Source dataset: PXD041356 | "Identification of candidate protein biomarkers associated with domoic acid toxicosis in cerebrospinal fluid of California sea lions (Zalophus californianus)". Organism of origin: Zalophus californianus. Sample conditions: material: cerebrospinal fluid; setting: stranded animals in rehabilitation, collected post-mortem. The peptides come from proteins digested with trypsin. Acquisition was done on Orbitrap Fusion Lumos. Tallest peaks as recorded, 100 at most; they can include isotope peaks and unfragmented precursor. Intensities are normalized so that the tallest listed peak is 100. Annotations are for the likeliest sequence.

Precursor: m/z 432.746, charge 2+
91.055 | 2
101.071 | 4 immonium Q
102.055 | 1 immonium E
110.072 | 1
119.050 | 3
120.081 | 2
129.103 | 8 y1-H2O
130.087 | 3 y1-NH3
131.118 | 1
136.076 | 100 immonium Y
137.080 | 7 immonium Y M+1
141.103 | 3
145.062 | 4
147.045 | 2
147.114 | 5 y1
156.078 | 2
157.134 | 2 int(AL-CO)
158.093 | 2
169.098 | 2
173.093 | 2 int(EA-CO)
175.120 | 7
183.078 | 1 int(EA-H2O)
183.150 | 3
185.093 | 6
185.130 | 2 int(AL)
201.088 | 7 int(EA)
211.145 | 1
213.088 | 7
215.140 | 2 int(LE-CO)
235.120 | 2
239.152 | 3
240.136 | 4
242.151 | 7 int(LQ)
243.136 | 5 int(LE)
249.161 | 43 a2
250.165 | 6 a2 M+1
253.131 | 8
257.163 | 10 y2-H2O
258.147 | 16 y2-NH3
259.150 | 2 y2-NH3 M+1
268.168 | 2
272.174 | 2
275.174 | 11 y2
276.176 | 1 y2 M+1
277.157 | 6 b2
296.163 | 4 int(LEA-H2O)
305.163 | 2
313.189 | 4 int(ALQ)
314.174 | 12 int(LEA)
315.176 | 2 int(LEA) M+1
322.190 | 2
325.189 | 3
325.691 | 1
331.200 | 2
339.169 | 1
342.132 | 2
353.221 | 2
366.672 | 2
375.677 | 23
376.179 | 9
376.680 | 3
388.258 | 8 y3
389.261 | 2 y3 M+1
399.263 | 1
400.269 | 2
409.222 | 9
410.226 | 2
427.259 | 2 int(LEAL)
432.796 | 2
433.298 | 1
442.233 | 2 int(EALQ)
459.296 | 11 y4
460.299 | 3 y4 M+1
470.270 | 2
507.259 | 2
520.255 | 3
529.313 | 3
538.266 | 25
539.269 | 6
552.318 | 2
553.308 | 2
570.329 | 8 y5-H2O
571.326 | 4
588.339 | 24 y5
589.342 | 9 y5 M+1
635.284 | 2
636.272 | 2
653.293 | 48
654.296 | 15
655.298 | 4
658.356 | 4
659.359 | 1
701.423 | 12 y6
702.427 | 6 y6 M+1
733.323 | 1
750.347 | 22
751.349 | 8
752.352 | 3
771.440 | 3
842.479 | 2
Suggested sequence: YLEALQK (prob. 99%)
Mods: none
Matched intensity: 54%
Cleavages seen: 6 of 6
Species: Zalophus californianus
Neutral mass: 863.477 Da
Likely co-fragmented peptide: LPDESFR, 2+, precursor 432.22. Ions: y1 175.120, b2 211.145, y2 322.190, y3 409.222, y4 538.266, y5 653.293, y6 750.347